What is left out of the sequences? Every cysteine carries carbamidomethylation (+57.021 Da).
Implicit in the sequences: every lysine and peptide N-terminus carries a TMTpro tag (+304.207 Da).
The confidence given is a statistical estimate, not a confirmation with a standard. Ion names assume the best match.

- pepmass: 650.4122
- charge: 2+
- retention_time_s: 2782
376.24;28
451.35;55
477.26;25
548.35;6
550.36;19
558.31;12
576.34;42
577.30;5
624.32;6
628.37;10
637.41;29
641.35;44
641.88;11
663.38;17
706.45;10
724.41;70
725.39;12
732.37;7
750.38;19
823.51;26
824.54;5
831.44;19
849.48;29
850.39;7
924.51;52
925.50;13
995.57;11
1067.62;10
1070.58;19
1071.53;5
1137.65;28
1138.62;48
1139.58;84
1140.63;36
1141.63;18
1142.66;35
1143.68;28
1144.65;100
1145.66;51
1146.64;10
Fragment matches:
451.35,y1
550.36,y2
637.41,y3
724.41,y4
823.51,y5
924.51,y6
376.24,b1
477.26,b2
576.34,b3
663.38,b4
750.38,b5
849.48,b6
706.45,y4-18
558.31,b3-18
732.37,b5-18
831.44,b6-18
548.35,a3
641.35,parent-18^2
577.30,b3 isotope
725.39,y4 isotope
824.54,y5 isotope
850.39,b6 isotope
925.50,y6 isotope
Best hit: ATVSSVK
Confidence in the match: 0.99
Modifications: only the fixed ones; Formula: C45[13C]14H104N10[15N]4O17; Monoisotopic mass: 1298.8055 Da; Share of listed intensity explained: 52%; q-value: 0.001; Precursor neutral mass: 1298.810 Da; Order taken from the database: none

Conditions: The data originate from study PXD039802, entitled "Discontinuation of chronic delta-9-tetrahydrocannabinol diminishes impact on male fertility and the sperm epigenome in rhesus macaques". Species sampled: Macaca mulatta. Adult male rhesus macaques consumed daily THC edibles with stepwise dose increases, then stopped THC; each animal served as its own control. Seminal fluid was sampled before THC, at moderate and heavy THC doses, and after discontinuation, and compared by TMT quantitative proteomics. Sample details: run type: fraction series; material: seminal fluid; mixed conditions: pre-THC, moderate THC, heavy THC and post-discontinuation samples plus pooled reference. Proteins were cut into peptides with trypsin. Acquisition was done on Orbitrap Fusion. MS2 resolution: low (0.5 m/z tolerance).